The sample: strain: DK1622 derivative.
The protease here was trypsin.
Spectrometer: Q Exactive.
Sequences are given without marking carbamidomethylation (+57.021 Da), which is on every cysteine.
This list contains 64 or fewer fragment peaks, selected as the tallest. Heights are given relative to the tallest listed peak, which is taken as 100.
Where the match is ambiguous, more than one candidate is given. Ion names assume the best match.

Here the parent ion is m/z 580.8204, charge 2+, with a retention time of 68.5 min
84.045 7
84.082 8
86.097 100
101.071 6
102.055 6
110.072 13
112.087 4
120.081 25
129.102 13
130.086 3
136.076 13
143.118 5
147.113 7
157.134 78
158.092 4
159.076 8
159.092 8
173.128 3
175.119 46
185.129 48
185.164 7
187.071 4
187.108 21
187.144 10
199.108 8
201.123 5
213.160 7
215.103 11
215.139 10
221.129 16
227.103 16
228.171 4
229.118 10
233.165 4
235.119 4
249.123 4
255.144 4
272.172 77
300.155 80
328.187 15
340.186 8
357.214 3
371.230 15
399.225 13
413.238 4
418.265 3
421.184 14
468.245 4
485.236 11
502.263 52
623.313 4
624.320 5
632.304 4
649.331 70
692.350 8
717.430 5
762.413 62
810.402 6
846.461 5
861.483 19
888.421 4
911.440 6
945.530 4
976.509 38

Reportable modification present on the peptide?
No modifications to list.

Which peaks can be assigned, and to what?
Imm-L/I at 86.10, b3 at 300.16, a2 at 157.13, y5 at 649.33, y6 at 762.41, y4 at 502.26, b2 at 185.13, y1 at 175.12, y8 at 976.51, Imm-F at 120.08, int(DV-CO) at 187.11, y7 at 861.48, int(LDV) at 328.19, a4 at 371.23, b4 at 399.23, y4-NH3 at 485.24, int(DV) at 215.10, int(LD) at 229.12, int(PT) at 199.11, int(VL) at 213.16, Imm-E-H2O at 84.05, int(VL-CO) at 185.16, Imm-E at 102.06, int(LD-CO) at 201.12, y1-NH3 at 158.09, Imm-R-NH3 at 112.09, y5-NH3 at 632.30

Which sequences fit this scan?
ALDVLFPTER (0.99)

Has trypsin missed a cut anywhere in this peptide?
Missed cleavages: none.